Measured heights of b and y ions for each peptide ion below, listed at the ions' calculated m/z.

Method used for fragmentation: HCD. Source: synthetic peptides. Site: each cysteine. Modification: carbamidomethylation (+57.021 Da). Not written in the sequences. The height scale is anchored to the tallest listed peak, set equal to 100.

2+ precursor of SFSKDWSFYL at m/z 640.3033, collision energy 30
mz[132.102]=30 <y1>|mz[235.108]=23 <b2>|mz[295.165]=100 <y2>
mz[322.140]=4 <b3>|mz[442.234]=3 <y3>|mz[450.235]=3 <b4>
mz[479.737]=3 <y7²⁺>|mz[565.262]=14 <b5>|mz[751.341]=38 <b6>
mz[838.373]=29 <b7>|mz[985.441]=73 <b8>|mz[1045.499]=21 <y8>
mz[1148.505]=10 <b9>

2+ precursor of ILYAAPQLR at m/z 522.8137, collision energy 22
mz[175.119]=3 <y1>|mz[227.175]=47 <b2>|mz[292.679]=1 <y5²⁺>
mz[390.239]=14 <b3>|mz[409.730]=26 <y7²⁺>|mz[461.276]=8 <b4>
mz[466.272]=7 <y8²⁺>|mz[513.314]=44 <y4>|mz[532.313]=10 <b5>
mz[584.352]=30 <y5>|mz[655.389]=33 <y6>|mz[818.452]=100 <y7>
mz[931.536]=9 <y8>

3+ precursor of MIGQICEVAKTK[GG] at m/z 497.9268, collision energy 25
mz[245.132]=51 <b2>|mz[261.156]=17 <y1>|mz[281.171]=3 <y4²⁺>
mz[302.153]=5 <b3>|mz[330.706]=6 <y5²⁺>|mz[362.203]=26 <y2>
mz[430.212]=31 <b4>|mz[475.242]=25 <y7²⁺>|mz[490.298]=27 <y3>
mz[531.784]=27 <y8²⁺>|mz[543.296]=29 <b5>|mz[561.336]=100 <y4>
mz[595.814]=37 <y9²⁺>|mz[616.312]=7 <b11²⁺>|mz[624.324]=75 <y10²⁺>
mz[660.404]=49 <y5>|mz[680.866]=28 <y11²⁺>|mz[703.327]=8 <b6>
mz[789.446]=46 <y6>|mz[832.369]=31 <b7>|mz[949.477]=43 <y7>
mz[1062.561]=12 <y8>

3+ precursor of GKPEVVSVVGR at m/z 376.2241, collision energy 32
mz[166.108]=2 <y3²⁺>|mz[175.119]=43 <y1>|mz[186.124]=15 <b2>
mz[215.642]=1 <y4²⁺>|mz[232.140]=30 <y2>|mz[283.176]=1 <b3>
mz[331.209]=82 <y3>|mz[412.219]=10 <b4>|mz[430.277]=29 <y4>
mz[511.287]=27 <b5>|mz[517.309]=100 <y5>|mz[610.356]=4 <b6>
mz[616.378]=9 <y6>|mz[697.388]=4 <b7>|mz[715.446]=2 <y7>
mz[844.489]=1 <y8>

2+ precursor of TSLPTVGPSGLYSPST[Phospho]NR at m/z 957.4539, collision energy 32
mz[175.119]=16 <y1>|mz[189.087]=7 <b2>|mz[289.162]=37 <y2>
mz[302.171]=9 <b3>|mz[399.224]=9 <b4>|mz[654.261]=41 <y5>
mz[656.361]=7 <b7>|mz[658.288]=15 <y12²⁺>|mz[707.822]=7 <y13²⁺>
mz[741.293]=28 <y6>|mz[806.872]=66 <y15²⁺>|mz[863.414]=8 <y16²⁺>
mz[904.356]=30 <y7>|mz[1074.462]=14 <y9>|mz[1258.546]=47 <y11>
mz[1315.568]=100 <y12>|mz[1414.636]=15 <y13>|mz[1612.737]=14 <y15>

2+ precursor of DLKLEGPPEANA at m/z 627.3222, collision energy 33
mz[204.098]=69 <y2>|mz[229.118]=29 <b2>|mz[275.135]=12 <y3>
mz[357.213]=22 <b3>|mz[377.211]=37 <b7²⁺>|mz[425.737]=15 <b8²⁺>
mz[470.297]=45 <b4>|mz[490.258]=8 <b9²⁺>|mz[501.230]=20 <y5>
mz[525.777]=4 <b10²⁺>|mz[598.283]=42 <y6>|mz[599.340]=52 <b5>
mz[655.305]=14 <y7>|mz[656.361]=100 <b6>|mz[753.414]=21 <b7>
mz[979.509]=23 <b9>|mz[1025.526]=9 <y10>|mz[1050.547]=11 <b10>

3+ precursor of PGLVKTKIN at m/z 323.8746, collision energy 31
mz[133.061]=47 <y1>|mz[155.081]=95 <b2>|mz[246.145]=17 <y2>
mz[268.166]=100 <b3>|mz[298.692]=2 <b6²⁺>|mz[302.195]=4 <y5²⁺>
mz[351.729]=4 <y6²⁺>|mz[362.739]=6 <b7²⁺>|mz[367.234]=12 <b4>
mz[374.240]=21 <y3>|mz[436.782]=9 <y8²⁺>|mz[475.287]=31 <y4>
mz[495.329]=3 <b5>|mz[603.382]=17 <y5>|mz[702.451]=6 <y6>

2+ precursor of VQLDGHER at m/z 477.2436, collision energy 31
mz[175.119]=12 <y1>|mz[228.134]=45 <b2>|mz[249.625]=3 <y4²⁺>
mz[304.162]=8 <y2>|mz[307.138]=3 <y5²⁺>|mz[341.218]=2 <b3>
mz[363.680]=5 <y6²⁺>|mz[427.709]=6 <y7²⁺>|mz[441.220]=3 <y3>
mz[498.242]=47 <y4>|mz[613.269]=41 <y5>|mz[726.353]=100 <y6>
mz[854.411]=10 <y7>

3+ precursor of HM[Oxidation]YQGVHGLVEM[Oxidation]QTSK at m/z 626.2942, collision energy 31
mz[147.113]=34 <y1>|mz[234.145]=46 <y2>|mz[285.102]=43 <b2>
mz[335.193]=20 <y3>|mz[435.190]=60 <b7²⁺>|mz[463.701]=83 <b8²⁺>
mz[520.243]=40 <b9²⁺>|mz[569.777]=29 <b10²⁺>|mz[573.285]=60 <y10²⁺>
mz[610.286]=26 <y5>|mz[633.245]=29 <b5>|mz[634.298]=40 <b11²⁺>
mz[707.816]=9 <b12²⁺>|mz[732.313]=89 <b6>|mz[739.329]=34 <y6>
mz[771.845]=9 <b13²⁺>|mz[796.891]=40 <y14²⁺>|mz[838.398]=100 <y7>
mz[870.408]=46 <y15²⁺>|mz[951.482]=29 <y8>|mz[1008.503]=71 <y9>
mz[1145.562]=23 <y10>

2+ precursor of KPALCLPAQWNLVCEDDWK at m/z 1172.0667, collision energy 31
mz[226.155]=6 <b2>|mz[333.192]=82 <y2>|mz[410.276]=20 <b4>
mz[448.219]=24 <y3>|mz[563.246]=15 <y4>|mz[570.307]=20 <b5>
mz[683.391]=100 <b6>|mz[692.289]=7 <y5>|mz[851.481]=6 <b8>
mz[852.319]=57 <y6>|mz[951.388]=18 <y7>|mz[979.539]=22 <b9>
mz[1064.472]=8 <y8>|mz[1108.019]=20 <y18²⁺>|mz[1165.619]=7 <b10>
mz[1178.515]=20 <y9>|mz[1279.662]=9 <b11>|mz[1364.594]=17 <y10>
mz[1392.746]=6 <b12>|mz[1491.814]=17 <b13>|mz[1660.742]=30 <y13>

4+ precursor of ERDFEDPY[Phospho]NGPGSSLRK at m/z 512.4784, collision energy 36
mz[147.113]=23 <y1>|mz[252.169]=12 <y4²⁺>|mz[286.151]=9 <b2>
mz[295.685]=6 <y5²⁺>|mz[303.214]=6 <y2>|mz[324.195]=4 <y6²⁺>
mz[372.722]=44 <y7²⁺>|mz[401.178]=47 <b3>|mz[401.233]=41 <y8²⁺>
mz[416.298]=19 <y3>|mz[419.199]=65 <y11³⁺>|mz[457.542]=4 <y12³⁺>
mz[458.254]=6 <y9²⁺>|mz[503.330]=47 <y4>|mz[548.246]=48 <b4>
mz[579.769]=14 <y10²⁺>|mz[590.362]=45 <y5>|mz[628.295]=76 <y11²⁺>
mz[647.383]=85 <y6>|mz[677.289]=56 <b5>|mz[744.436]=39 <y7>
mz[792.316]=100 <b6>|mz[801.458]=37 <y8>|mz[915.501]=22 <y9>
mz[1158.530]=5 <y10>

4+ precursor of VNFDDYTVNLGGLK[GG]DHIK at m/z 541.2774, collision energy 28
mz[147.113]=11 <y1>|mz[214.119]=28 <b2>|mz[260.197]=5 <y2>
mz[361.187]=5 <b3>|mz[377.714]=2 <y5²⁺>|mz[397.256]=8 <y3>
mz[403.563]=2 <y10³⁺>|mz[434.256]=4 <y6²⁺>|mz[436.586]=3 <y11³⁺>
mz[462.767]=12 <y7²⁺>|mz[470.268]=2 <y12³⁺>|mz[476.214]=5 <b4>
mz[491.277]=65 <y8²⁺>|mz[512.283]=9 <y4>|mz[547.819]=39 <y9²⁺>
mz[591.241]=23 <b5>|mz[604.841]=100 <y10²⁺>|mz[650.330]=3 <y16³⁺>
mz[654.375]=46 <y11²⁺>|mz[704.899]=32 <y12²⁺>|mz[754.421]=12 <y5>
mz[786.431]=5 <y13²⁺>|mz[843.944]=6 <y14²⁺>|mz[855.352]=13 <b7>
mz[867.505]=4 <y6>|mz[901.458]=8 <y15²⁺>|mz[924.526]=11 <y7>
mz[981.548]=38 <y8>|mz[1068.463]=4 <b9>|mz[1094.632]=6 <y9>
mz[1208.675]=5 <y10>